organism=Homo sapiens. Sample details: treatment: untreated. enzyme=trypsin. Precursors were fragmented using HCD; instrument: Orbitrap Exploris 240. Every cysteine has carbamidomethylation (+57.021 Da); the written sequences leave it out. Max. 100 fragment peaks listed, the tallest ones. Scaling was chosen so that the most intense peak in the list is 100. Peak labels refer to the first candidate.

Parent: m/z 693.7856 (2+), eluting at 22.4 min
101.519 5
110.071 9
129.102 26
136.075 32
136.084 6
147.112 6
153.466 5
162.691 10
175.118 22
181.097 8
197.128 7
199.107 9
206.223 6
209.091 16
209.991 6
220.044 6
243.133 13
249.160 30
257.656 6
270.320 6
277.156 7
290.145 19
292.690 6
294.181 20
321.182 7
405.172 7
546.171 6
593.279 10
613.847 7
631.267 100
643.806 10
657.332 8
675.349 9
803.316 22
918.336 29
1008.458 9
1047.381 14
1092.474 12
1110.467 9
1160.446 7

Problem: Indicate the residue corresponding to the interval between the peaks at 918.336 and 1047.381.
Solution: Subtraction gives 129.045, which matches the residue mass of glutamate (E) (129.043).

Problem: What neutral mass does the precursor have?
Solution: 1385.557 Da, from (m/z − 1.00728) × 2.

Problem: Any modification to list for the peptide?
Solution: Nope.

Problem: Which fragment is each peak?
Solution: y1 +R = 175.12; y2 +D = 290.15; y3 +D = 405.17; y5 +PE = 631.27; y7 +GD = 803.32; y8 +D = 918.34; y9 +E = 1047.38; b2-H2O = 209.09; a2 = 199.11; internal LE = 243.13

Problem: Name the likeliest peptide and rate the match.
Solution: EPLEDGDPEDDR
Match confidence: confident, 99%
Close rivals: none

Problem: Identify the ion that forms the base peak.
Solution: m/z 631.267, ion y5, the last 5 residues (PEDDR), charge 1+.